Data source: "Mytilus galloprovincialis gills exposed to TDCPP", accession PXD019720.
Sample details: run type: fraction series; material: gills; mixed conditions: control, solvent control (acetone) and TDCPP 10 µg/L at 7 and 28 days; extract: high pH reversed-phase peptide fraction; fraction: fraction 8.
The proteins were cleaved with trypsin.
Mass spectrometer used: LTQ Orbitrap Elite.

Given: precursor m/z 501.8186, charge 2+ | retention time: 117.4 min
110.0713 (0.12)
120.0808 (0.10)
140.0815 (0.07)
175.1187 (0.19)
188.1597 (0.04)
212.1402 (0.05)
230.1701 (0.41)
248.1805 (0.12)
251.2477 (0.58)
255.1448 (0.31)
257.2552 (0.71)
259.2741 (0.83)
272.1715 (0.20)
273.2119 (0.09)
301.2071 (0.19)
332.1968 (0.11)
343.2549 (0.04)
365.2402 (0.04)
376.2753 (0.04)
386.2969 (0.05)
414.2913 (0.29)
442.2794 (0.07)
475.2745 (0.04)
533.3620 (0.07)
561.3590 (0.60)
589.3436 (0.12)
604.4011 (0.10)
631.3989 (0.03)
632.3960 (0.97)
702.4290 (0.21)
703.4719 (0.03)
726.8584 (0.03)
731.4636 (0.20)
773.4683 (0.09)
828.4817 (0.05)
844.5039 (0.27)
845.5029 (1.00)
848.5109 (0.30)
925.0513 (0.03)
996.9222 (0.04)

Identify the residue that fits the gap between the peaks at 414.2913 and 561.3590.
The distance between the peaks is 147.0677, which fits the residue mass of phenylalanine (F), 147.0684.

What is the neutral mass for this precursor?
Taking the proton mass 1.00728 off the m/z and then multiplying by 2 gives 1001.623 Da.

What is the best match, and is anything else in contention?
(+229.16)-ALFAVPR
Chance of being right: 99%

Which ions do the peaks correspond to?
y1 = 175.1187; y2 = 272.1715; y4 = 442.2794; y5 = 589.3436; y6 = 702.4290; b1 = 301.2071; b2 = 414.2913; b3 = 561.3590; b4 = 632.3960; b5 = 731.4636; y2-NH3 = 255.1448; a1 = 273.2119; a2 = 386.2969; a3 = 533.3620; a4 = 604.4011; a5 = 703.4719; int. LFA = 332.1968; immonium F = 120.0808; tag ion = 230.1701

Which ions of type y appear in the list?
y1, y2, y4, y5 and y6.